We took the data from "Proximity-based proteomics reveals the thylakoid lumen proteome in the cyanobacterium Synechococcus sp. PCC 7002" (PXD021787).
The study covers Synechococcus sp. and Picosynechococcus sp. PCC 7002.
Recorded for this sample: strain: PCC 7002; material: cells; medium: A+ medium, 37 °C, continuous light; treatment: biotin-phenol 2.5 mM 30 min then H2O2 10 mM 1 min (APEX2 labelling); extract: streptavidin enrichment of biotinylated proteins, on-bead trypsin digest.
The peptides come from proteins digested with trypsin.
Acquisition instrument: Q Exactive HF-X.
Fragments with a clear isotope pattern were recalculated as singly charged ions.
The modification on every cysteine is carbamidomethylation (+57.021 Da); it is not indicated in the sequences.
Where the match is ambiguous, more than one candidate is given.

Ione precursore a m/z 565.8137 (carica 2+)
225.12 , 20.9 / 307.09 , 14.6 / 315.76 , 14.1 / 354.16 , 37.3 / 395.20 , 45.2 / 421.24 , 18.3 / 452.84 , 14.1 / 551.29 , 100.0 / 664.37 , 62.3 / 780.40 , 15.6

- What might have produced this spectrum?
  1. (pyro)-QLEIIGVGYR (almost certain, 99%)

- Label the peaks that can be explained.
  {"b2": 225.12, "b3": 354.16, "y3": 395.20, "y5": 551.29, "y6": 664.37}

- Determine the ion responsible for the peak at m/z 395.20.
  Ion: y3. m/z: 395.20. Corresponds to the last 3 residues (GYR), charge 1+.

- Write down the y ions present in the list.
  y3, y5 and y6.